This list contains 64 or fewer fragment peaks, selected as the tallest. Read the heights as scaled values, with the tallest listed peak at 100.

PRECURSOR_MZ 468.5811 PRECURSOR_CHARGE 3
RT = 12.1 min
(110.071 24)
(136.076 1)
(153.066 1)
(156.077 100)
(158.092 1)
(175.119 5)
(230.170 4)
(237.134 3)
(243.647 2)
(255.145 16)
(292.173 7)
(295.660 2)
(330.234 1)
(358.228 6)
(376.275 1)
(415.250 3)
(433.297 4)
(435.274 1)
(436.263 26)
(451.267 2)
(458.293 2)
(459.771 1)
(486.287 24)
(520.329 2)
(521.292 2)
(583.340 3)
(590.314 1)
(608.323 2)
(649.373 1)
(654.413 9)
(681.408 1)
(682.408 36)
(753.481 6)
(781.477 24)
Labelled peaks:
376.275  y1 +K(+229.16)
433.297  y2 +G
520.329  y3 +S
649.373  y4 +E
358.228  b1 +(+229.16)-Q
521.292  b2 +Y
608.323  b3 +S
590.314  b3-H2O
330.234  a1
136.076  immonium Y
230.170  intact tag
Potential peptides:
1. (+229.16)-QYSM(+15.99)ESGK(+229.16), highly likely
PTMs: a TMT 6/10/11-plex tag on the N-terminus, oxidation on M4 and a TMT 6/10/11-plex tag on K8 | Elemental formula: C54[13C]8H100N12[15N]2O20S | Calculated monoisotopic mass: 1402.7168 Da | Explained intensity: 7% | Bonds covered: 7 of 7 | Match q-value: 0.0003 | Source protein: Transcription termination factor Rho (rho, A0A6P1ZIF2) | Measured neutral mass: 1402.721 Da | Residues the ladder does not order: none

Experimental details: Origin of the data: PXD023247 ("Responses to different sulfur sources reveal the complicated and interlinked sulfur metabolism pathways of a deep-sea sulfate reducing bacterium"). Taxonomy: Oceanidesulfovibrio marinus. Experimental condition: run type: fraction series; strain: CS1; material: cells. The proteins were cleaved with trypsin. Run on Q Exactive Plus, fragmented with HCD.